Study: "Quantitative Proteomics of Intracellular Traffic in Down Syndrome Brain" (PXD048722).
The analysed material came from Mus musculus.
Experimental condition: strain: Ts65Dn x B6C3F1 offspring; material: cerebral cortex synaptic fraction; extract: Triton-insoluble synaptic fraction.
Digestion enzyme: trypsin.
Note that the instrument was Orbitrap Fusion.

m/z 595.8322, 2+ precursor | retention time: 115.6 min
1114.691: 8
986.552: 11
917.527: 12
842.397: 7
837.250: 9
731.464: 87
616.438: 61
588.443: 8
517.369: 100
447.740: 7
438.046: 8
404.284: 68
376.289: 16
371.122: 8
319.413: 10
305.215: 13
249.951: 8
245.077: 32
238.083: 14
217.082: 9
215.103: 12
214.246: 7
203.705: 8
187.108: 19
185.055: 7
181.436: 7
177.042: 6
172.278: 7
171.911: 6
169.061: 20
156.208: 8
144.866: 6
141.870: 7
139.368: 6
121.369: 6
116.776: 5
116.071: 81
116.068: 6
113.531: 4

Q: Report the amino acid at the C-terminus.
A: P = proline.

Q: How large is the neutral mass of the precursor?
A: The m/z less the proton mass (1.00728), all multiplied by 2, is 1189.650 Da.

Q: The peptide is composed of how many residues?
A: Residues: 9.

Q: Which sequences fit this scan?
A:
  [TMTpro]-VLVDEGSAP, very high, 99%

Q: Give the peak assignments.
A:
m/z 517.369: b2
m/z 731.464: b4
m/z 116.071: y1
m/z 404.284: b1
m/z 616.438: b3
m/z 245.077: internal-DE
m/z 187.108: y2
m/z 376.289: a1
m/z 305.215: tag ion
m/z 917.527: b6
m/z 215.103: internal-VD
m/z 986.552: b7-H2O
m/z 217.082: internal-DE-CO
m/z 588.443: a3

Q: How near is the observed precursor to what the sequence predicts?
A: The calculated value is m/z 595.8330, and the resulting error is -1.4 ppm.

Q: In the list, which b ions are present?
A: b1, b2, b3, b4 and b6.